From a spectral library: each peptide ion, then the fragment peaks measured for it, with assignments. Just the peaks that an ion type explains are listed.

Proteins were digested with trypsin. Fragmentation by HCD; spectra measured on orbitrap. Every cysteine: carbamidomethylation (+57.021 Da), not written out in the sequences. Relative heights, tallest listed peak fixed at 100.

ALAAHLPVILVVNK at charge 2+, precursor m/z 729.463
129.102	82	y1-H2O
130.087	15	y1-NH3
147.113	51	y1
185.128	18	b2
244.130	13	y2-NH3
256.166	27	b3
261.156	78	y2
360.224	35	y3
436.270	19	a5
459.290	15	y4
464.259	59	b5
522.364	17	internal PVILV
549.351	32	a6
566.367	12	y10^2
577.344	100	b6
773.463	23	b8
881.579	94	y8
886.556	36	b9
994.669	31	y9
999.638	44	b10
1098.706	24	b11
1131.732	27	y10
Reliability: near certain, 99%